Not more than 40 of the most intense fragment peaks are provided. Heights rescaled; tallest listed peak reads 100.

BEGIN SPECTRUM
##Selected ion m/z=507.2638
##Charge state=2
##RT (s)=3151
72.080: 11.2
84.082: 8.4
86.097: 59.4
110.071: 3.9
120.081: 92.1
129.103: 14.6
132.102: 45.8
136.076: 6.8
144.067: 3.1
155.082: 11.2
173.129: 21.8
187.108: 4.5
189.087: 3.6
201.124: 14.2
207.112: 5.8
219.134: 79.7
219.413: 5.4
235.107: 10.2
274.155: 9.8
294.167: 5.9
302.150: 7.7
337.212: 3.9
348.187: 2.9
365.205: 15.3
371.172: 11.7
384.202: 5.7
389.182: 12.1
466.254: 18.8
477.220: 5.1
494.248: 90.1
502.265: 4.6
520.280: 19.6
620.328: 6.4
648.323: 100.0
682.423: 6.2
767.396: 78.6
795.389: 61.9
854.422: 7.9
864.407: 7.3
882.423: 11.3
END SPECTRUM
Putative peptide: RHAEPGFSL
Confidence: near certain
Next best: nothing close
Modified residues: none | Formula: C45H68N14O13 | Theoretical neutral mass: 1012.5090 Da | Intensity explained: 87% | Source protein: Membrane-associated tyrosine- and threonine-specific cdc2-inhibitory kinase (PKMYT1, Q99640) | Residues: 33-41 | Protein's organism: Homo sapiens | Neutral mass: 1012.513 Da | Residues the ladder does not order: R1-H2, P5-G6
Annotation:
- 132.102: y1+
- 219.134: y2+
- 520.280: y5+
- 294.167: b2+
- 365.205: b3+
- 494.248: b4+
- 648.323: b6+
- 795.389: b7+
- 882.423: b8+
- 201.124: y2-H2O+
- 502.265: y5-H2O+
- 477.220: b4-NH3+
- 864.407: b8-H2O+
- 337.212: a3+
- 466.254: a4+
- 620.328: a6+
- 767.396: a7+
- 854.422: a8+
- 155.082: internal PG
- 207.112: internal FS-CO
- 235.107: internal FS
- 302.150: internal PGF
- 389.182: internal PGFS
- 86.097: imm. L/I
- 110.071: imm. H
- 120.081: imm. F

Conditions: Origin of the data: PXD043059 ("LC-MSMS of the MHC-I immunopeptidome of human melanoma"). Sample origin: Homo sapiens. Sample conditions: extract: MHC class I immunoprecipitated peptides. The workflow contained no protease digestion step. Measurements were performed with orbitrap as the instrument.